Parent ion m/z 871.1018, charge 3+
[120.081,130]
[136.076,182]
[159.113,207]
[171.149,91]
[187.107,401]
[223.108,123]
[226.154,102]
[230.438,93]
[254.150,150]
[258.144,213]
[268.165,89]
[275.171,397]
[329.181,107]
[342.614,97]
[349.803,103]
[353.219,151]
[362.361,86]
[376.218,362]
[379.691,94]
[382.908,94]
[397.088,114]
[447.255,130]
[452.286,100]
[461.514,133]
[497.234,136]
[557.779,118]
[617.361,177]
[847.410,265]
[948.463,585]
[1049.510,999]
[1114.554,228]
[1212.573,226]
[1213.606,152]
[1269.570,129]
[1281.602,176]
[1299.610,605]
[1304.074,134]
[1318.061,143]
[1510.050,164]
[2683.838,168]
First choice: SVAAEGFQAPGVVVSYTTDDGLATGAK
Assignment confidence: confident
Lower-ranked matches: none found
PTMs: none; Formula: C114H179N29O41; Cleavages seen: 13 of 26; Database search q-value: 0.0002; Protein: Class V aminotransferase (THSYN_23405, A0A2K8UDD4); Location: 296-322; Measured neutral mass: 2610.284 Da; Order not shown by the fragments: S1-V2, E5-V12, G21-L22, G25-K27
Annotated peaks: 120.081 -> F immonium, 136.076 -> Y immonium, 159.113 -> a2, 187.107 -> b2, 254.150 -> internal-PGV, 258.144 -> b3, 275.171 -> y3, 329.181 -> b4, 353.219 -> internal-PGVV, 376.218 -> y4, 447.255 -> y5, 452.286 -> internal-PGVVV, 497.234 -> b6-H2O, 617.361 -> y7, 847.410 -> y9, 948.463 -> y10, 1049.510 -> y11, 1114.554 -> b12, 1212.573 -> y12, 1281.602 -> y13-H2O, 1299.610 -> y13

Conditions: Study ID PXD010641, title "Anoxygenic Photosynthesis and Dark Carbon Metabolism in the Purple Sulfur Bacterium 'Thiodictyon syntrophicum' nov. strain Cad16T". In terms of species, the sample is from Candidatus Thiodictyon syntrophicum str. Cad16. Sample conditions: strain: Cad16T; genome: GCA_002813775.1; material: cells from in situ dialysis bag culture; medium: autotrophic Pfennig's medium II; setting: Lake Cadagno chemocline, in situ. Protein cleavage by trypsin. Spectra from Q Exactive, fragmentation method HCD.